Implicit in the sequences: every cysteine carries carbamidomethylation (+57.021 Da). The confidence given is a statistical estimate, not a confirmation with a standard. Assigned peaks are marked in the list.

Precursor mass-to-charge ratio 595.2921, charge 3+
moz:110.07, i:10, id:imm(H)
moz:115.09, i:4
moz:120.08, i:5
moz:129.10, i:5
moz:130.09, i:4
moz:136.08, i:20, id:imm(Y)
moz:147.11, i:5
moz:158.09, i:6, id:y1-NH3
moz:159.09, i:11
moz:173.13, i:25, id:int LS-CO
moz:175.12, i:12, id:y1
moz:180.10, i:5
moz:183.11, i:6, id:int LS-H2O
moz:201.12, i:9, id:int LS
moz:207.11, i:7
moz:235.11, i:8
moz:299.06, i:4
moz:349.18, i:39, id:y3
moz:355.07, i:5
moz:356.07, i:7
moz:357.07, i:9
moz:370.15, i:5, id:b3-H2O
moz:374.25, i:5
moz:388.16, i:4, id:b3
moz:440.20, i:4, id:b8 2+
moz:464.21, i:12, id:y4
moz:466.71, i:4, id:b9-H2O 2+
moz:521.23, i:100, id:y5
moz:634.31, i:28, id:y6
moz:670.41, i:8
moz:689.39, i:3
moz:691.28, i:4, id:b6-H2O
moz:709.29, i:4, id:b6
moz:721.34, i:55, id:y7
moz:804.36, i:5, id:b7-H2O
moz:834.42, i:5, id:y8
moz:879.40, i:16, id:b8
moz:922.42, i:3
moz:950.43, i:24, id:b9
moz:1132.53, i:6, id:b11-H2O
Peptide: SYHGYTLGALSIGDSSR
Conf.: 99%
Mods: none
Formula: C77H118N22O27
Calculated mass: 1782.8537 Da
Precursor error: +0.4 ppm
Share of listed intensity explained: 80%
Bonds covered: 10 of 16
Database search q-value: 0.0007
From protein: Aminotransferase (DASC09_048640, A0AAV5QS25)
Order not shown by the fragments: S1-H3, G4-T6, L7-G8

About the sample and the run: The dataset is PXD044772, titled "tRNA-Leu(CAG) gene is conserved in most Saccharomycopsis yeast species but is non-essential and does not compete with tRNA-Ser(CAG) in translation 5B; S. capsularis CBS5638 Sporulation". The sample was sourced from Saccharomycopsis capsularis. Experimental condition: strain: CBS5638; material: cells; treatment: sporulation; time: 24 days; medium: YM agar. The proteins underwent trypsin digestion. Instrument of acquisition: Q Exactive. Charge deconvolution was applied to those fragments whose charge was readable.